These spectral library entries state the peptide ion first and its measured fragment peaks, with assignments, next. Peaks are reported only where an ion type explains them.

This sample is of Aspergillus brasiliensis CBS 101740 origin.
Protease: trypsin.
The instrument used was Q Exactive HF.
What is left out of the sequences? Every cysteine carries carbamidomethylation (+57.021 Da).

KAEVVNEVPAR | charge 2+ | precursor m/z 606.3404
mass 84.082, int 0.94, ion Imm-K-NH3
mass 175.120, int 0.78, ion y1
mass 343.207, int 0.51, ion y3
mass 685.358, int 0.47, ion y6
mass 784.439, int 0.98, ion y7
mass 1012.536, int 1.00, ion y9
mass 1083.563, int 0.77, ion y10
Reliability: 99%

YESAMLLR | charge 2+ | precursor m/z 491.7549
mass 86.097, int 0.36, ion Imm-L/I
mass 102.055, int 0.05, ion Imm-E
mass 104.053, int 0.04, ion Imm-M
mass 112.087, int 0.06, ion Imm-R-NH3
mass 136.075, int 1.00, ion Imm-Y
mass 175.119, int 0.16, ion y1
mass 265.118, int 0.44, ion a2
mass 288.200, int 0.04, ion y2
mass 293.114, int 0.15, ion b2
mass 603.363, int 0.06, ion y5
mass 690.396, int 0.54, ion y6
mass 801.436, int 0.04, ion y7-H2O
mass 819.431, int 0.15, ion y7
Reliability: 99%

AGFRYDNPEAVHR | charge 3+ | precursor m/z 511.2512
mass 110.071, int 0.23, ion Imm-H
mass 120.081, int 0.44, ion Imm-F
mass 136.075, int 0.31, ion Imm-Y
mass 175.118, int 0.67, ion y1
mass 199.107, int 0.24, ion internal PE-CO
mass 227.102, int 0.19, ion internal PE
mass 312.178, int 0.16, ion y2
mass 354.692, int 0.42, ion y6++
mass 411.243, int 0.31, ion y3
mass 482.283, int 0.96, ion y4
mass 593.315, int 0.14, ion y5-H2O
mass 611.324, int 0.38, ion y5
mass 690.364, int 0.13, ion y6-H2O
mass 708.376, int 0.22, ion y6
mass 710.324, int 0.36, ion b6
mass 807.334, int 0.17, ion b7-NH3
mass 824.363, int 1.00, ion b7
Reliability: 99%

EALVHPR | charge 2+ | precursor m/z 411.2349
mass 70.066, int 0.05, ion Imm-P
mass 72.081, int 0.42, ion Imm-V
mass 84.045, int 0.07, ion Imm-E-H2O
mass 86.097, int 0.69, ion Imm-L/I
mass 102.055, int 0.13, ion a1
mass 110.071, int 0.46, ion Imm-H
mass 157.134, int 0.07, ion internal AL-CO
mass 173.092, int 0.41, ion a2
mass 175.119, int 0.42, ion y1
mass 183.076, int 0.18, ion b2-H2O
mass 185.129, int 0.06, ion internal AL
mass 185.164, int 0.15, ion internal LV-CO
mass 201.087, int 0.44, ion b2
mass 209.139, int 0.04, ion internal VH-CO
mass 213.159, int 0.03, ion internal LV
mass 235.118, int 0.04, ion internal HP
mass 237.134, int 0.06, ion internal VH
mass 254.160, int 0.04, ion y2-H2O
mass 254.653, int 0.19, ion y4++
mass 255.145, int 0.15, ion y2-NH3
mass 272.172, int 1.00, ion y2
mass 296.160, int 0.11, ion b3-H2O
mass 311.195, int 0.13, ion y5++
mass 314.172, int 0.09, ion b3
mass 346.714, int 0.10, ion y6++
mass 391.220, int 0.04, ion y3-H2O
mass 392.201, int 0.05, ion y3-NH3
mass 402.230, int 0.24, ion parent-H2O++
mass 409.230, int 0.93, ion y3
mass 508.298, int 0.58, ion y4
mass 532.288, int 0.04, ion b5-H2O
mass 621.385, int 0.27, ion y5
Reliability: 99%